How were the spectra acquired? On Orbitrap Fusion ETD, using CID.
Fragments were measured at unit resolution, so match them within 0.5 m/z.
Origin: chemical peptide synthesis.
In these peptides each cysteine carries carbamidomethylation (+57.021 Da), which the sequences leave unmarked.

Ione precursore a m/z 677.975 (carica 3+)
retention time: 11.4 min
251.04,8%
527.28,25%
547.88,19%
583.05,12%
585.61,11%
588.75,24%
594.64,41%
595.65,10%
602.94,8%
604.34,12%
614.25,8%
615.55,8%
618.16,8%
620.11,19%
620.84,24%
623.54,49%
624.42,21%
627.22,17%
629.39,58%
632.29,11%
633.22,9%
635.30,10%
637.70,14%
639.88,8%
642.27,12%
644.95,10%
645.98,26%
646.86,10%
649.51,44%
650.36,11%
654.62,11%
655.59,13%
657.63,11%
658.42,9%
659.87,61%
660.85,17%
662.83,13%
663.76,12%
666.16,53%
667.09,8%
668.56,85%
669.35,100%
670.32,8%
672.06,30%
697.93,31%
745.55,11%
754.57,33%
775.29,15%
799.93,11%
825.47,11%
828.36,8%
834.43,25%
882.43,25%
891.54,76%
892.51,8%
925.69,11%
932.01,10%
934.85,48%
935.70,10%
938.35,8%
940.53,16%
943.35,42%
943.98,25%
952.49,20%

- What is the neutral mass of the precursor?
  The calculation (m/z − 1.00728) × 3 returns 2030.903 Da.

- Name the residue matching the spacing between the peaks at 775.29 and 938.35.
  That is a gap of 163.06, so it matches tyrosine (Y) (residue mass 163.06).

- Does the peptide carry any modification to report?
  No reportable modification.

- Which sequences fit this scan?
  YSNCLHYHERTHTGEK
Match probability: 99%
Also possible: none

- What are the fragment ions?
  - 828.36: y(7)
- 547.88: y(9)^2
- 629.39: y(10)^2
- 697.93: y(11)^2
- 754.57: y(12)^2
- 834.43: y(13)^2
- 891.54: y(14)^2
- 594.64: y(14)^3
- 934.85: y(15)^2
- 251.04: b(2)
- 775.29: b(6)
- 938.35: b(7)
- 602.94: b(9)^2
- 799.93: b(12)^2
- 943.35: b(15)^2

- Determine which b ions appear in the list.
  b2, b6, b7, b9, b12 and b15.

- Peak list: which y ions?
  y7, y9, y10, y11, y12, y13, y14 and y15.

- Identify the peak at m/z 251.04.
  The peak at m/z 251.04 is assigned to b(2), which represents the first 2 residues (YS), charge 1+.